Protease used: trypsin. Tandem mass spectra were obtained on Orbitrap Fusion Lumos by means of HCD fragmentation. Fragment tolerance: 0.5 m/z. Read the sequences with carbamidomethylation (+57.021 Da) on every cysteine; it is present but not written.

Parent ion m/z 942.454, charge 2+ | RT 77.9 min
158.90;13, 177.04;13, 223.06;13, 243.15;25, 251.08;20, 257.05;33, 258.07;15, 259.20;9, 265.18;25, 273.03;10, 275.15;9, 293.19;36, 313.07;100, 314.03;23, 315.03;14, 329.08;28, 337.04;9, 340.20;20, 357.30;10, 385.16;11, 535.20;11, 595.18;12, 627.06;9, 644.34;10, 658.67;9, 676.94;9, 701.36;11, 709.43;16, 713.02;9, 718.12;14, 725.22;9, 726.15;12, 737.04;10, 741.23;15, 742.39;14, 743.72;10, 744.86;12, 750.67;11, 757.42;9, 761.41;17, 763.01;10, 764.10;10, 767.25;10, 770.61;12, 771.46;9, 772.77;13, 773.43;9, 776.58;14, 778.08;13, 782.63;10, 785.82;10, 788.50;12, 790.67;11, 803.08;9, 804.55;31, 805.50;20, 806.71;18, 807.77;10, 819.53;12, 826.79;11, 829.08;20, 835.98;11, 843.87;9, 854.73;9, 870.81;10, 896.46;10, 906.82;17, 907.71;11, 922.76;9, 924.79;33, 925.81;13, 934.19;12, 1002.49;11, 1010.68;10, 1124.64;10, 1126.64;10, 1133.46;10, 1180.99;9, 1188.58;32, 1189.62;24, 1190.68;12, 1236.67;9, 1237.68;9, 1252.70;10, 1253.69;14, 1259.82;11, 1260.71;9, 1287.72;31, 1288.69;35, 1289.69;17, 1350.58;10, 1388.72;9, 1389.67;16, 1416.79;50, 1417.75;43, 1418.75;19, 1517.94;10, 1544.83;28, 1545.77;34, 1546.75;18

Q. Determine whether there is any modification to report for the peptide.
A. No, none.

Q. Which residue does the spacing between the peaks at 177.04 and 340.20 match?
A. The distance between the peaks is 163.16, which fits the residue mass of tyrosine (Y), 163.06.

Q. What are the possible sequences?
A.
#1 YELELRPTGEVEQYSA (firm, 99%)

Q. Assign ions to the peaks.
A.
177.04: y2
265.18: a2
275.15: b2-H2O
293.19: b2
340.20: y3
535.20: b4
776.58: a6
804.55: b6
805.50: b6 isotope
1002.49: b8
1188.58: b10
1189.62: b10 isotope
1236.67: y11
1287.72: b11
1416.79: b12
1417.75: b12 isotope
1544.83: b13

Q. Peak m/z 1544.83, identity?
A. It is b13 at m/z 1544.83: the first 13 residues (YELELRPTGEVEQ), charge 1+.

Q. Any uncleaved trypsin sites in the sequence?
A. No missed sites.